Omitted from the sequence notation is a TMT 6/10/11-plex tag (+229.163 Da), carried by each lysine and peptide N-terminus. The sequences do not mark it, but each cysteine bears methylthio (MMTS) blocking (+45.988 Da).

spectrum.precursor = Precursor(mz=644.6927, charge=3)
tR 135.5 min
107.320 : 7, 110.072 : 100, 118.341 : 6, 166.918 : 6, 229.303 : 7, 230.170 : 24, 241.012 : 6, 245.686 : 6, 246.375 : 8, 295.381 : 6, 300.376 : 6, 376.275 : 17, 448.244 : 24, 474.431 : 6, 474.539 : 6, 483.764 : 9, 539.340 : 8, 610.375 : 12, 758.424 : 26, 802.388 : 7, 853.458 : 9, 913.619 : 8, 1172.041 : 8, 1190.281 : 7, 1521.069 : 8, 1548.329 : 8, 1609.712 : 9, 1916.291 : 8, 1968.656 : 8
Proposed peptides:
1. TNAEIHAINEAYK	99%
Error: +2.3 ppm; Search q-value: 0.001; Protein: Annexin (ANXA6, G1SNS9); Neutral mass: 1931.056 Da
What each peak is:
107.320 : 7 <n/a>, 110.072 : 100 <imm. H>, 118.341 : 6 <n/a>, 166.918 : 6 <n/a>, 229.303 : 7 <n/a>, 230.170 : 24 <intact tag>, 241.012 : 6 <n/a>, 245.686 : 6 <n/a>, 246.375 : 8 <n/a>, 295.381 : 6 <n/a>, 300.376 : 6 <n/a>, 376.275 : 17 <y1>, 448.244 : 24 <b6^2>, 474.431 : 6 <n/a>, 474.539 : 6 <n/a>, 483.764 : 9 <b7^2>, 539.340 : 8 <y2>, 610.375 : 12 <y3>, 758.424 : 26 <b5>, 802.388 : 7 <n/a>, 853.458 : 9 <y5>, 913.619 : 8 <n/a>, 1172.041 : 8 <n/a>, 1190.281 : 7 <n/a>, 1521.069 : 8 <n/a>, 1548.329 : 8 <n/a>, 1609.712 : 9 <n/a>, 1916.291 : 8 <n/a>, 1968.656 : 8 <n/a>

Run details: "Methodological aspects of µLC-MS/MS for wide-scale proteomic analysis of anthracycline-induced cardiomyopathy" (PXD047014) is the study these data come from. Organism: Oryctolagus cuniculus. Conditions of this sample: strain: New Zealand White; material: left ventricular myocardium; tmt channels: daunorubicin-treated and saline control, 3 animals each. The proteins underwent trypsin digestion. Instrument: Q Exactive, HCD.